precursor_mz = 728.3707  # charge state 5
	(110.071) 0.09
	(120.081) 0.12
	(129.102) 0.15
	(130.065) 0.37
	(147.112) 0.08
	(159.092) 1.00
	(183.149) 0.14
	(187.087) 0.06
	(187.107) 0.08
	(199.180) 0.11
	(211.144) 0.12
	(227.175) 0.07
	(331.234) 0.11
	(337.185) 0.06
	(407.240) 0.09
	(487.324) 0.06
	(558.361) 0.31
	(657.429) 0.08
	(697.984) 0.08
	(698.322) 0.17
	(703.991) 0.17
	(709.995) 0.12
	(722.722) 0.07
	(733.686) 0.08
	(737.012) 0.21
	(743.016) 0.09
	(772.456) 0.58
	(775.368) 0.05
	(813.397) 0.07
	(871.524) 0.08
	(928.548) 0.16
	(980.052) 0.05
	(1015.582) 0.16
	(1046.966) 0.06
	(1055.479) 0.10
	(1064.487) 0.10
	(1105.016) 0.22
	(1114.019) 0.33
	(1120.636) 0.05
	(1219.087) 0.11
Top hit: LGVHPTSC(cam)HGWIIGEHGDSSVPLWSGVN(deam)VAGVALK
Assignment confidence: 90%
Runners-up: nothing close
Mods: carbamidomethylation on C8 and deamidation on N28
Molecular formula: C163H249N45O48S
Theoretical neutral mass: 3636.8147 Da
Precursor mass error: +0.7 ppm
Explained intensity: 74%
Bonds covered: 14 of 34
Species: Homo sapiens
Order not fixed by the main ion series: L1-H4, P5-S20, G31-V32, A33-L34
Peak annotations: 110.071 immonium H, 129.102 y1-H2O, 147.112 y1, 159.092 immonium W, 183.149 int. PL-CO, 187.107 int. SV, 199.180 int. II-CO, 211.144 int. PL, 227.175 int. II, 331.234 y3, 407.240 b4, 487.324 y5, 558.361 y6, 657.429 y7, 709.995 b20^3, 743.016 b21^3, 772.456 y8, 775.368 b22^3, 871.524 y9, 928.548 y10, 1015.582 y11, 1055.479 b20-H2O^2, 1064.487 b20^2, 1105.016 b21-H2O^2, 1114.019 b21^2, 1219.087 b23^2

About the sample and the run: Sample from Homo sapiens. The digest was prepared with trypsin. The spectra were recorded with HCD fragmentation.